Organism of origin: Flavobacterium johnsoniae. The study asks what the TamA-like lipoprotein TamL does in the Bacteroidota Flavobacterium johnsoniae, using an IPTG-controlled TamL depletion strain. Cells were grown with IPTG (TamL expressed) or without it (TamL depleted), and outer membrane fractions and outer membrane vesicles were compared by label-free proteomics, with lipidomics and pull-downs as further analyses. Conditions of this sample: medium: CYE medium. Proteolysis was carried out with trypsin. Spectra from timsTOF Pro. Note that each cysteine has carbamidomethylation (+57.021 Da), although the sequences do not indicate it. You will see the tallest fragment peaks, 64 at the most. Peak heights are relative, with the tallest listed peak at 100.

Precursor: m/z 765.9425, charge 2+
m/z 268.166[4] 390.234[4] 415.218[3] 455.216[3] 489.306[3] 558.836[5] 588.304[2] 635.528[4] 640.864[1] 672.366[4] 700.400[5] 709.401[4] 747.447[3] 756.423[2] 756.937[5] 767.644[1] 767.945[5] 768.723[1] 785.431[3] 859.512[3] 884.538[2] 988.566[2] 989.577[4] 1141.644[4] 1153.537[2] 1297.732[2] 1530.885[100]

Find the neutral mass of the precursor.
1529.870 Da, from (m/z − 1.00728) × 2.

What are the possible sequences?
1. LATEKEISAVVGVSK [secure, 99%]

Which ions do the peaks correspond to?
b3-H2O = 268.17; y4 = 390.23; b4 = 415.22; y5 = 489.31; y11²⁺ = 558.84; b13-NH3²⁺ = 640.86; b6 = 672.37; y14-H2O²⁺ = 700.40; y14²⁺ = 709.40; parent-H2O²⁺ = 756.94; b7 = 785.43; y9 = 859.51; y10 = 988.57; b11 = 1141.64; b13 = 1297.73